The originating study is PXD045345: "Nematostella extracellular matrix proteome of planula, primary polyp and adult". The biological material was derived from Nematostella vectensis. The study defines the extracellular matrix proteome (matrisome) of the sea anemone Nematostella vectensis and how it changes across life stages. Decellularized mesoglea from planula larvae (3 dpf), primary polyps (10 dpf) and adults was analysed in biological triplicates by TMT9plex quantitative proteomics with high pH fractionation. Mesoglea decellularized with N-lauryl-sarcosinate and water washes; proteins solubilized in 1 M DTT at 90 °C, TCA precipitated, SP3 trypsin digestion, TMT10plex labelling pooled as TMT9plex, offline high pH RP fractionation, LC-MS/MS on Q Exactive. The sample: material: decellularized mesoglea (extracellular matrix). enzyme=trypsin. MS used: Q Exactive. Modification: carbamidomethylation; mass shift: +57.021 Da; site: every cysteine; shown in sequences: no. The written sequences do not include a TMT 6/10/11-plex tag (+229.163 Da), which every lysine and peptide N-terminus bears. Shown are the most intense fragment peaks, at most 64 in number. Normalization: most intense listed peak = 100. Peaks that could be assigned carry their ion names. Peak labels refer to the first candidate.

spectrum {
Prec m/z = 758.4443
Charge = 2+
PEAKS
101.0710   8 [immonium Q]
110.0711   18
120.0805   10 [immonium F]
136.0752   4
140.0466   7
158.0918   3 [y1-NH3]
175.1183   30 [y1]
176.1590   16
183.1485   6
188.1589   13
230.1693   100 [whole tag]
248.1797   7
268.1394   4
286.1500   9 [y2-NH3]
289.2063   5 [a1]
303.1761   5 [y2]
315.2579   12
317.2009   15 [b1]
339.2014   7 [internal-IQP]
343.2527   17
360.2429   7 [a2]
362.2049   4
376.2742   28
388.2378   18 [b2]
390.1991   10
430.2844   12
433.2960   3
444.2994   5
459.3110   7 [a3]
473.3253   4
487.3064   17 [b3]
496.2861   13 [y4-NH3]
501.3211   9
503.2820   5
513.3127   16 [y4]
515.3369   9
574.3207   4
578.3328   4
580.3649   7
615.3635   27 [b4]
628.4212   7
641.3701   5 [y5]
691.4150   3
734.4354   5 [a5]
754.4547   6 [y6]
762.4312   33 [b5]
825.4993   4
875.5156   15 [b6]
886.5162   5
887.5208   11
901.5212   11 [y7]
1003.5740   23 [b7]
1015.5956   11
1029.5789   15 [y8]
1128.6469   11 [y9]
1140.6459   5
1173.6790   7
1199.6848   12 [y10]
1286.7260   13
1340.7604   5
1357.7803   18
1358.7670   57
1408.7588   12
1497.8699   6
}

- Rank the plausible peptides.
  SAVQFIQPIQR
P(correct): 99%

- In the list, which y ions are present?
  y1, y2, y4, y5, y6, y7, y8, y9 and y10.

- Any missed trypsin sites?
  The peptide contains none.

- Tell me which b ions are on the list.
  b1, b2, b3, b4, b5, b6 and b7.

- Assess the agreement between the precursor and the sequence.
  Error in ppm: -2.1 (calculated m/z 758.4459).